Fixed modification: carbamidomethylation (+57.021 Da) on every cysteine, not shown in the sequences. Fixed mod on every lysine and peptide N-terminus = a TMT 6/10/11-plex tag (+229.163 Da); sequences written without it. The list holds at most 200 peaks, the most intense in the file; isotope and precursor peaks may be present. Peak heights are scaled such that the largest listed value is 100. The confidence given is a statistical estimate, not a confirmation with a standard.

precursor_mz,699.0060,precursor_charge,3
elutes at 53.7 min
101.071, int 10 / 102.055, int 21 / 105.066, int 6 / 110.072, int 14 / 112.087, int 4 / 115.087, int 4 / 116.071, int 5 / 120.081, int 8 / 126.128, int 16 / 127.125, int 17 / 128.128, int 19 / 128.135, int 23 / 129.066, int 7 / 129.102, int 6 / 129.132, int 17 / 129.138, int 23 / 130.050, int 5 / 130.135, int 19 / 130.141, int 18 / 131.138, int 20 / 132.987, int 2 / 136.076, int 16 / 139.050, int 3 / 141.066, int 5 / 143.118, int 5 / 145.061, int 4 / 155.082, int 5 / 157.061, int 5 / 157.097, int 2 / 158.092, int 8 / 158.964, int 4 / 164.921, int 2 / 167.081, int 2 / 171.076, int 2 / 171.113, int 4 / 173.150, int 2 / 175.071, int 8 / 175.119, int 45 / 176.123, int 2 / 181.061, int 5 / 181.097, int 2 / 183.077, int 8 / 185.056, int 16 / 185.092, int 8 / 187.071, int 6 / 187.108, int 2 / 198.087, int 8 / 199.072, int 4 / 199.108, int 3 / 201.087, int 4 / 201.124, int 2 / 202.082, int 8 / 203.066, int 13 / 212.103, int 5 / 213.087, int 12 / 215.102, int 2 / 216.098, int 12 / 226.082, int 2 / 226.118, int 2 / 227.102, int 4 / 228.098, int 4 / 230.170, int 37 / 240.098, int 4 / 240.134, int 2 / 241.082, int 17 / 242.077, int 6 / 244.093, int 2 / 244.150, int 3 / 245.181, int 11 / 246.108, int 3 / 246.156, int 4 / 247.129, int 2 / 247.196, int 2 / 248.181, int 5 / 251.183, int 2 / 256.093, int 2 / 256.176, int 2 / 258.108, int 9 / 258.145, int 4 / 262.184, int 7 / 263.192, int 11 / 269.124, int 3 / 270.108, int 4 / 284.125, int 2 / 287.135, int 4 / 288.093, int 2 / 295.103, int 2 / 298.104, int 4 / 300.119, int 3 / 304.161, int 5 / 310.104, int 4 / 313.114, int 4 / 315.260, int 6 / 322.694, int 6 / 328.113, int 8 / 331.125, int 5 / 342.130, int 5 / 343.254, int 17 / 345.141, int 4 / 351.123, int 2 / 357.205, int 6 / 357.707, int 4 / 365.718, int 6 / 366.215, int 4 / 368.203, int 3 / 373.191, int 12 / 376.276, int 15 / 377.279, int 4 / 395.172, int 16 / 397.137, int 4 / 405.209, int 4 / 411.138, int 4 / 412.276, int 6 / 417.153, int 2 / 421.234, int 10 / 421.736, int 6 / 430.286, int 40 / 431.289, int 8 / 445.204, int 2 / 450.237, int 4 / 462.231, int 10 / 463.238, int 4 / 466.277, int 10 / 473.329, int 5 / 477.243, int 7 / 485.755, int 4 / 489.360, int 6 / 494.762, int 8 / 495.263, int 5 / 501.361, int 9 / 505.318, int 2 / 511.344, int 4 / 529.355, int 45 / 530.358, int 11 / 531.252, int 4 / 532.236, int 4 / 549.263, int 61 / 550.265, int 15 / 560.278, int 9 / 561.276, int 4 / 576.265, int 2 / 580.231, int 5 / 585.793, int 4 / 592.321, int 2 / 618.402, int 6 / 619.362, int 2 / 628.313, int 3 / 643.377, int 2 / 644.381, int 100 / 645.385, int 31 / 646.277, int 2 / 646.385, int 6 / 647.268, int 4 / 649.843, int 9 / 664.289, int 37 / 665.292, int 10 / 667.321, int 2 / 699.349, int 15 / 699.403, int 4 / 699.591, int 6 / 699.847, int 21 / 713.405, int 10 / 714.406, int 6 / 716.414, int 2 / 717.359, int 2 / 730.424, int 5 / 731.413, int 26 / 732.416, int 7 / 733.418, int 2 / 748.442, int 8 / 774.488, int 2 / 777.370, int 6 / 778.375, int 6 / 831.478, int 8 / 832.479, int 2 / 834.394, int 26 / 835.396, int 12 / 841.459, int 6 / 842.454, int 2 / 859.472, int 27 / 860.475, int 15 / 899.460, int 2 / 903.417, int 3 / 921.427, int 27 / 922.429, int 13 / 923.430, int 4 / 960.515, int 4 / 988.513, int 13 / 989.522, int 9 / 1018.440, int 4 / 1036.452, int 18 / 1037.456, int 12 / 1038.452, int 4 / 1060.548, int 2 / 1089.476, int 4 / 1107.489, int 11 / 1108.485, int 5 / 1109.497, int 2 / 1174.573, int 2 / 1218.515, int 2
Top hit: LSVDSQEADSGLDSGTER - 90%
Calculated mass: 2093.9916 Da
Error: +2.2 ppm
Share of listed intensity explained: 68%
Source protein: Rho guanine nucleotide exchange factor 11 (Arhgef11, Q68FM7)
Residues: 252-269
Organism: Mus musculus
Precursor neutral mass: 2093.996 Da
Order taken from the database: none
Marked peaks: 175.119 [y(1)] | 304.161 [y(2)] | 405.209 [y(3)] | 462.231 [y(4)] | 549.263 [y(5)] | 664.289 [y(6)] | 777.370 [y(7)] | 834.394 [y(8)] | 921.427 [y(9)] | 1036.452 [y(10)] | 1107.489 [y(11)] | 343.254 [b(1)] | 430.286 [b(2)] | 529.355 [b(3)] | 644.381 [b(4)] | 731.413 [b(5)] | 859.472 [b(6)] | 988.513 [b(7)] | 1174.573 [b(9)] | 158.092 [y(1)-NH3] | 287.135 [y(2)-NH3] | 445.204 [y(4)-NH3] | 531.252 [y(5)-H2O] | 532.236 [y(5)-NH3] | 646.277 [y(6)-H2O] | 647.268 [y(6)-NH3] | 903.417 [y(9)-H2O] | 1018.440 [y(10)-H2O] | 1089.476 [y(11)-H2O] | 1218.515 [y(12)-H2O] | 412.276 [b(2)-H2O] | 511.344 [b(3)-H2O] | 713.405 [b(5)-H2O] | 841.459 [b(6)-H2O] | 315.260 [a(1)] | 501.361 [a(3)] | 831.478 [a(6)] | 960.515 [a(7)] | 143.118 [internal-GL-CO] | 145.061 [internal-SG] | 171.113 [internal-GL] | 175.071 [internal-DS-CO] | 183.077 [internal-EA-H2O] | 185.056 [internal-DS-H2O] | 187.071 [internal-AD] | 187.108 [internal-SV] | 198.087 [internal-SQ-H2O] | 201.087 [internal-EA] | 203.066 [internal-DS] | 215.102 [internal-VD] | 216.098 [internal-SQ] | 228.098 [internal-SGT-H2O] | 240.098 [internal-QE-H2O] | 240.134 [internal-SGL-H2O] | 246.108 [internal-SGT] | 258.108 [internal-QE] | 258.145 [internal-SGL] | 313.114 [internal-DSQ-H2O] | 331.125 [internal-DSQ] | 345.141 [internal-SQE] | 101.071 [imm Q] | 102.055 [imm E] | 112.087 [imm R-NH3] | 230.170 [intact tag] | 126.128 [reporter] | 127.125 [reporter] | 128.128 [reporter] | 128.135 [reporter] | 129.132 [reporter] | 129.138 [reporter] | 130.135 [reporter] | 130.141 [reporter] | 131.138 [reporter] | 176.123 [y(1) isotope] | 431.289 [b(2) isotope] | 463.238 [y(4) isotope] | 530.358 [b(3) isotope] | 550.265 [y(5) isotope] | 645.385 [b(4) isotope] | 646.385 [b(4) 2nd isotope] | 665.292 [y(6) isotope] | 714.406 [b(5)-H2O isotope] | 732.416 [b(5) isotope] | 733.418 [b(5) 2nd isotope] | 832.479 [a(6) isotope] | 835.396 [y(8) isotope] | 860.475 [b(6) isotope] | 922.429 [y(9) isotope] | 923.430 [y(9) 2nd isotope] | 989.522 [b(7) isotope] | 1037.456 [y(10) isotope] | 1038.452 [y(10) 2nd isotope] | 1108.485 [y(11) isotope] | 1109.497 [y(11) 2nd isotope]

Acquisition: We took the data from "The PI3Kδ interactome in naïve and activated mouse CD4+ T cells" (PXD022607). Sample: Mus musculus. Experimental condition: material: CD4+ T cell blasts; extract: streptavidin affinity purification; mixed: p110δ-AviTag vs control pull-down, unstimulated vs TCR-stimulated. Proteins were cut into peptides with trypsin. The fragmentation method was HCD, and the measurements were made on Q Exactive Plus.